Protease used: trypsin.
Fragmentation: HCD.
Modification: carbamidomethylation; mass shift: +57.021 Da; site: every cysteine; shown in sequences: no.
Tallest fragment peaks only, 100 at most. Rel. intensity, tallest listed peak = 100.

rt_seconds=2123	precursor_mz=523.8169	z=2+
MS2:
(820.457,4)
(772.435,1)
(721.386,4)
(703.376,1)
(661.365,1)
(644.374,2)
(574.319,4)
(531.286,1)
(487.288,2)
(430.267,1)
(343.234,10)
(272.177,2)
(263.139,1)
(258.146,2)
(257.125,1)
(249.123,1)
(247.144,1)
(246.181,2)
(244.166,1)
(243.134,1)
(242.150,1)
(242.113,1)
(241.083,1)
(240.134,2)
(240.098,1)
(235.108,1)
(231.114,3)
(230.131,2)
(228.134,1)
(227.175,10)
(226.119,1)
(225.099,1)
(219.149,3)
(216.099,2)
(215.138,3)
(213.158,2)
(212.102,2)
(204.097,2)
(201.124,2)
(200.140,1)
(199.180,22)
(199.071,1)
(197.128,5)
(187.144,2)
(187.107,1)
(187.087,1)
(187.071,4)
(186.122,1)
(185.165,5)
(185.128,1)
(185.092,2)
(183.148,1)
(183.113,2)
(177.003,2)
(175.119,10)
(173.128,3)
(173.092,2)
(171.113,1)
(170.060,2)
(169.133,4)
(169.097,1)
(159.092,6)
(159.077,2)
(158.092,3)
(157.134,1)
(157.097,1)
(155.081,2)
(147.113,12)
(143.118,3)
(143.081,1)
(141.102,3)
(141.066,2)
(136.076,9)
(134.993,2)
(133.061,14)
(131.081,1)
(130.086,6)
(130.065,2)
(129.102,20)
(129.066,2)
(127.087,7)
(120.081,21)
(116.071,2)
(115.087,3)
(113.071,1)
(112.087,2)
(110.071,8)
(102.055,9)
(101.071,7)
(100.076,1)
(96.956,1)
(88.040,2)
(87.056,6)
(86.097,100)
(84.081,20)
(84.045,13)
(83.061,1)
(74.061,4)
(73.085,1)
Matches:
- IIVFSGSPVK: near certain, 99%
Error: +2.0 ppm; Share of listed intensity explained: 57%; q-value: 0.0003; Precursor neutral mass: 1045.619 Da; Residues the ladder does not order: none
Annotated peaks:
- 84.081: immonium K-NH3
- 86.097: immonium L/I
- 120.081: immonium F
- 129.102: y1-H2O
- 130.086: y1-NH3
- 147.113: y1
- 157.097: int. SP-CO
- 169.133: int. PV-CO
- 185.092: int. SP
- 185.165: int. IV-CO
- 197.128: int. PV
- 199.180: a2
- 213.158: int. IV
- 219.149: int. VF-CO
- 227.175: b2
- 235.108: int. FS
- 242.113: int. GSP
- 246.181: y2
- 247.144: int. VF
- 343.234: y3
- 430.267: y4
- 487.288: y5
- 574.319: y6
- 703.376: y7-H2O
- 721.386: y7
- 820.457: y8